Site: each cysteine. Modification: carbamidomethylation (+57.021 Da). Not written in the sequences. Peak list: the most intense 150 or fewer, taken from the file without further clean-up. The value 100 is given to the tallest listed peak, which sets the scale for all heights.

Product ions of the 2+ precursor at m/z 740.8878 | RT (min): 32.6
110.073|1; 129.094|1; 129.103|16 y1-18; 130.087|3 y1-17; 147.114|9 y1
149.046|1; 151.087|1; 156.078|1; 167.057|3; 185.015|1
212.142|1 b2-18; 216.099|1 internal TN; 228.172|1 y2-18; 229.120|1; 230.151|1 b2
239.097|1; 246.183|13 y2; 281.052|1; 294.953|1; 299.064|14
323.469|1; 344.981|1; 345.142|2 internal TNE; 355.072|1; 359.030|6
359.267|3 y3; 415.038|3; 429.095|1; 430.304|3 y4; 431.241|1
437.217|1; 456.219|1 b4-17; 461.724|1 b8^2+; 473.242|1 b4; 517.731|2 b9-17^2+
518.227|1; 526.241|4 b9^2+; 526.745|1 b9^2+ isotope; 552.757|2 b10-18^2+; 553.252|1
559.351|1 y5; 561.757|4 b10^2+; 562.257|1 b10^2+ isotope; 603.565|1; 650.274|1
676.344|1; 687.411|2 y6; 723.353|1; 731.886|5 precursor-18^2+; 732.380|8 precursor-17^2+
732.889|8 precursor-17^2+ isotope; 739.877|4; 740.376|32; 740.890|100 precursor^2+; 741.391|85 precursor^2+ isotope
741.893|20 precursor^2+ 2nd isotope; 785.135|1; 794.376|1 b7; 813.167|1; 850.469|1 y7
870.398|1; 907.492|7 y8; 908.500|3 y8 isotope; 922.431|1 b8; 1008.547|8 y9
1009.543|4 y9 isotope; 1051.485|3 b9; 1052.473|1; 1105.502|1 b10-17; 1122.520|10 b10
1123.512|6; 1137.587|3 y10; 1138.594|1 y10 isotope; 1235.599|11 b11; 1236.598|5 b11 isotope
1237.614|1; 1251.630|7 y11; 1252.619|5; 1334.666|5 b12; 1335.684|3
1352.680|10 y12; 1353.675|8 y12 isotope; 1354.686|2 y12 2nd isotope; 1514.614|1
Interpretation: KTNETGYQEAIVK (0.99)
Modifications: none
Monoisotopic mass: 1479.7569 Da
Precursor error: +2.8 ppm
Share of listed intensity explained: 79%
Bond coverage: 12 of 12
Protein's organism: Homo sapiens
Observed mass: 1479.761 Da
Stretches of unproven order: none

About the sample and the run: Species: Homo sapiens. Acquired with HCD fragmentation.